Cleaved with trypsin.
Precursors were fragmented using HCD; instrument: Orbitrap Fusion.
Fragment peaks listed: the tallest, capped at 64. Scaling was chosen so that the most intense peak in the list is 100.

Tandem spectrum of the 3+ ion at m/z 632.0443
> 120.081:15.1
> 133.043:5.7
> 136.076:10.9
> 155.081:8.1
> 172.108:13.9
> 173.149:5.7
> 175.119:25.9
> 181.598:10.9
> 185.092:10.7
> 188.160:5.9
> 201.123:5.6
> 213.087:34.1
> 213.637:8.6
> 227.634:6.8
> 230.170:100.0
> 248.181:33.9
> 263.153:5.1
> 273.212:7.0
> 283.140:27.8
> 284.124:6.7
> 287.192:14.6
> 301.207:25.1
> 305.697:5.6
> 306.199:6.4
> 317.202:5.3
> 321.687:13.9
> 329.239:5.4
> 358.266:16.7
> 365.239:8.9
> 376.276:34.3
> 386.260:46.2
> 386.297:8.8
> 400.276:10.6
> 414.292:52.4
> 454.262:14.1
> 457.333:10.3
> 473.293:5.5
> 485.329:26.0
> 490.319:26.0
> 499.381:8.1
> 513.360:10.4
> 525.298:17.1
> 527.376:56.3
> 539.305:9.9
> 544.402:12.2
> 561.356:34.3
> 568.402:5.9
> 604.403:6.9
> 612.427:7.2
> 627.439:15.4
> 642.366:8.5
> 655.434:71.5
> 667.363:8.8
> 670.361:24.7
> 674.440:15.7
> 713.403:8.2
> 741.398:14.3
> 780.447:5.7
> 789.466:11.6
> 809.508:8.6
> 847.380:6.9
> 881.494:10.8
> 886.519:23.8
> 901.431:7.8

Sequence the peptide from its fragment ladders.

The precursor's neutral mass is 1893.111 Da, given m/z 632.0443 and charge 3+.

Take water plus a proton (19.018) as the start and read the y series from the C-terminus:
y1 376.276: +357.258 = K(+229.16)
y2 490.319: +114.043 = N
y3 561.356: +71.037 = A
y4 674.440: +113.084 = L/I
y5 789.466: +115.026 = D
y6 886.519: +97.053 = P
Spacing between the final y ion and MH+: 1007.60 = a gap (residues unknown)

b series, reading in from the N-terminus, initial value a proton (1.007):
b1 301.207: +300.200 = A with the terminal +229.16
b2 414.292: +113.085 = L/I
b3 527.376: +113.084 = L/I
b4 655.434: +128.058 = Q
b6 809.508: +154.074 = a gap that could be G + P

Joining the ladders at b 809.508 and y 886.519: 199.10 = a gap that could be A + Q

Combined: (tmt)-ALLQ{154.074}{199.10}PDLANK(tmt). These steps give only the mass of each gap. L stands for leucine or isoleucine, which have the same mass.

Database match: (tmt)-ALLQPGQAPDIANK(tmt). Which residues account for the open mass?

154.074 = PG (calculated 154.074)
199.10 = QA (calculated 199.096)
The peptide's calculated mass is 1893.109 Da.

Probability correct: 99%
Peak annotations: 230.17 [intact tag]; 655.43 [b4]; 527.38 [b3]; 414.29 [b2]; 376.28 [y1]; 561.36 [y3]; 283.14 [int QPG]; 490.32 [y2]; 301.21 [b1]; 886.52 [y6]; 358.27 [y1-H2O]; 674.44 [y4]; 627.44 [a4]; 789.47 [y5]; 386.30 [a2]; 809.51 [b6]; 499.38 [a3]; 273.21 [a1]; 284.12 [int APD]; 473.29 [y2-NH3]